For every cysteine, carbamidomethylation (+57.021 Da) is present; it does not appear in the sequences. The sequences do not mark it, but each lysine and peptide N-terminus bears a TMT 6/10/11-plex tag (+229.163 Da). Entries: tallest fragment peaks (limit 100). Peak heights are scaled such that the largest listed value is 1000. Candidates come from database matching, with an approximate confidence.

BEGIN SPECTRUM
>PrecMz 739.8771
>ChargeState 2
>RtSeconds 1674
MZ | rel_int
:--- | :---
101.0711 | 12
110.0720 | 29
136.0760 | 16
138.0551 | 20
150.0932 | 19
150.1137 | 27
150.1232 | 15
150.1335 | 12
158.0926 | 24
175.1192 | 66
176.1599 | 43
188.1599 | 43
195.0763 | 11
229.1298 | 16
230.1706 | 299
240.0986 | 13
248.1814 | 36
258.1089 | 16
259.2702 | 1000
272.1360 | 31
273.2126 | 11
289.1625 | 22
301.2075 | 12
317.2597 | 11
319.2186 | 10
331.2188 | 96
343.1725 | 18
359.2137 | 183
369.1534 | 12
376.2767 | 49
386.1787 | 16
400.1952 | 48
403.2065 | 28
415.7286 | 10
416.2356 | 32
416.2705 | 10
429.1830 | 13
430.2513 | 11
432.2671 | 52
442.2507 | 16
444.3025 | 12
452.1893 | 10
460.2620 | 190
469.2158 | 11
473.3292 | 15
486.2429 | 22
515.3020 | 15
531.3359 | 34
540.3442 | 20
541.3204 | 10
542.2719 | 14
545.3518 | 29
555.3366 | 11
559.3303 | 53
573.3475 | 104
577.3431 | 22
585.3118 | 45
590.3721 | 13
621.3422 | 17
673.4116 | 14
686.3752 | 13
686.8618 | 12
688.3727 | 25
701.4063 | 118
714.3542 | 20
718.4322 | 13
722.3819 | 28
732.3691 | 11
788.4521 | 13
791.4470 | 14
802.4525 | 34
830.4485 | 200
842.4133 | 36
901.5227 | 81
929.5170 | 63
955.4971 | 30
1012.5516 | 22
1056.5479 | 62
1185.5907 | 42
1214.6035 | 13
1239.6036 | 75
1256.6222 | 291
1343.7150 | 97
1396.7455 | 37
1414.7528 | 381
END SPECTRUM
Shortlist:
- ETIQEVM(ox)NNR [0.99]
Mods: oxidation on M7 | Molecular formula: C57[13C]4H104N17[15N]O22S | Calculated monoisotopic mass: 1477.7398 Da | Error: -0.1 ppm | Bonds covered: 9 of 9 | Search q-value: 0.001
Identified fragments:
101.0711 Imm-Q
158.0926 y(1)-NH3
175.1192 y(1)
230.1706 intact tag
272.1360 y(2)-NH3
289.1625 y(2)
331.2188 a(1)
359.2137 b(1)
386.1787 y(3)-NH3
403.2065 y(3)
432.2671 a(2)
442.2507 b(2)-H2O
460.2620 b(2)
486.2429 y(4)-CH4SO
545.3518 a(3)
555.3366 b(3)-H2O
573.3475 b(3)
585.3118 y(5)-CH4SO
673.4116 a(4)
701.4063 b(4)
714.3542 y(6)-CH4SO
802.4525 a(5)
830.4485 b(5)
842.4133 y(7)-CH4SO
901.5227 a(6)
929.5170 b(6)
955.4971 y(8)-CH4SO
1012.5516 b(7)-CH4SO
1056.5479 y(9)-CH4SO

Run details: The analysed material came from Bacillus subtilis PY79. The sample: strain: PY79; material: mature spores; extract: high pH reversed-phase peptide fraction; fraction: 1. The sample was digested using trypsin. The measurements were made on Orbitrap Fusion.